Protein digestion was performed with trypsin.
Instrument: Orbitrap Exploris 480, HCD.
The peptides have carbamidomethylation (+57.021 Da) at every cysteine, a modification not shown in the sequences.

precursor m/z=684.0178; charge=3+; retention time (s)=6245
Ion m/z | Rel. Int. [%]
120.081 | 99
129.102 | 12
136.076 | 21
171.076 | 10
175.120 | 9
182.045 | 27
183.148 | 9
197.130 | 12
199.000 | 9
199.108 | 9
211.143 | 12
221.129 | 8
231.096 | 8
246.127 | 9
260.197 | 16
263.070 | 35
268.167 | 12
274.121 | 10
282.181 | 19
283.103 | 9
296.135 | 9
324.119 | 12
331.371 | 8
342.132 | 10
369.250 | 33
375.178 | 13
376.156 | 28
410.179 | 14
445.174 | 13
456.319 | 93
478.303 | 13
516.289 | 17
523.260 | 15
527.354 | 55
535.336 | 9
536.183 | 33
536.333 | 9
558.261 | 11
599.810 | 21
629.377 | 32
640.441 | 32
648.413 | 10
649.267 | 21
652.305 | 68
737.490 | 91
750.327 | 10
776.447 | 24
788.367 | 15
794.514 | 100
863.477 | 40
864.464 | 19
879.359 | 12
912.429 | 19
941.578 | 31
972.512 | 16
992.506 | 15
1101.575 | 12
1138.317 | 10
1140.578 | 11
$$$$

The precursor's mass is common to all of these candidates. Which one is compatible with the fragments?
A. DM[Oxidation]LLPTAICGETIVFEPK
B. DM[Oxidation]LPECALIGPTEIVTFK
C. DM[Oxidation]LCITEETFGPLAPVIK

Answer: C
Count the b and y ions that match: 2 for A, 2 for B and 13 for C.

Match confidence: 0.90
Peak identities: {"794.514": "y8", "120.081": "immonium F", "456.319": "y4", "737.490": "y7", "527.354": "y5", "263.070": "b2", "536.183": "b4", "369.250": "y7^2", "640.441": "y6", "941.578": "y9", "376.156": "b3", "649.267": "b5", "282.181": "internal-PLA", "260.197": "y2", "478.303": "internal-PLAPV", "129.102": "y1-18", "879.359": "b7", "197.130": "internal-PV", "268.167": "internal-GPL", "211.143": "internal-PL", "274.121": "internal-LC", "246.127": "internal-LC-28", "183.148": "internal-PL-28", "231.096": "internal-TE"}